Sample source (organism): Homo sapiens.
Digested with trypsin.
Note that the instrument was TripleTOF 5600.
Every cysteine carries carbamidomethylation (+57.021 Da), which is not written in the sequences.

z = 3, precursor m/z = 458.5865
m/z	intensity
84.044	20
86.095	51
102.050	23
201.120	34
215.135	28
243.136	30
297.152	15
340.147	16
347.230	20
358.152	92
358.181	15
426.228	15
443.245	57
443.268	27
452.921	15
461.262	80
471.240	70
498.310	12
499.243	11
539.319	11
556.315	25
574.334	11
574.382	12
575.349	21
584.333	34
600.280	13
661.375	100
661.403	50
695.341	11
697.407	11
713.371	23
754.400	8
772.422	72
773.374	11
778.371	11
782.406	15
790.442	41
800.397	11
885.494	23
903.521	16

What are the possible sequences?
LEDILESINSIK
Confidence in the match: confident, 99%

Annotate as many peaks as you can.
84.044 imm(E-H2O), 86.095 imm(L/I), 243.136 b2+, 340.147 b3-H2O+, 347.230 y3+, 443.268 y4-H2O+, 452.921 precursor-NH3+++, 471.240 b4+, 584.333 b5+, 661.375 y6+, 713.371 b6+, 772.422 y7-H2O+, 782.406 b7-H2O+, 790.442 y7+, 800.397 b7+, 885.494 y8-H2O+, 903.521 y8+